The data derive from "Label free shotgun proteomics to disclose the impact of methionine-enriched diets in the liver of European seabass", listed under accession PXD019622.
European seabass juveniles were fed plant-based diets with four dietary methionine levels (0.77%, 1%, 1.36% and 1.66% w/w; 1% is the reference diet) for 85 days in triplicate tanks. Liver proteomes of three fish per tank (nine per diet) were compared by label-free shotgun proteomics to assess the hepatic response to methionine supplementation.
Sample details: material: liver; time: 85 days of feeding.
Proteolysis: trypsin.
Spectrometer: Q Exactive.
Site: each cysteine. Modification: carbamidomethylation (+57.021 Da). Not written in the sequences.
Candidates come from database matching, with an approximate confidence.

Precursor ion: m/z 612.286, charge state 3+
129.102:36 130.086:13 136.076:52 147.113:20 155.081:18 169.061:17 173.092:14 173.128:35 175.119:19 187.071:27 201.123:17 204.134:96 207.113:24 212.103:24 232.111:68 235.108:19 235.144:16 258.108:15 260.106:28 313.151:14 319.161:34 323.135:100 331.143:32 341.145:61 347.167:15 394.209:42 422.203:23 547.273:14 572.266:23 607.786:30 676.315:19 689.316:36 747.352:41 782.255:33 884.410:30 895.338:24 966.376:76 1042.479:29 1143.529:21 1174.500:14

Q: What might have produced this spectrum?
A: EGATVYATGTHAEVEDGK
Estimated confidence: firm
Runners-up: -

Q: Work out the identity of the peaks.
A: 204.134 y2; 341.145 b4-H2O; 136.076 imm(Y); 747.352 y7; 129.102 y1-H2O; 689.316 y13²⁺; 173.128 internal TV-CO; 319.161 y3; 607.786 y12²⁺; 884.410 y8; 1042.479 y10; 187.071 b2; 207.113 internal YA-CO; 572.266 y11²⁺; 1143.529 y11; 147.113 y1; 676.315 y6; 235.108 internal YA; 155.081 internal AT-H2O; 169.061 b2-H2O; 201.123 internal TV; 258.108 b3; 547.273 y5; 173.092 internal AT; 130.086 y1-NH3

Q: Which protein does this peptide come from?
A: Pyrroline-5-carboxylate reductase (pycr1a, A0A8C4HBV6), residues 187 to 204 (shared; other genes: 1).

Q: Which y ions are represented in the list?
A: y1, y2, y3, y5, y6, y7, y8, y10, y11, y12 and y13.

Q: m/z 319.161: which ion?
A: The ion y3 accounts for m/z 319.161: the last 3 residues (DGK), charge 1+.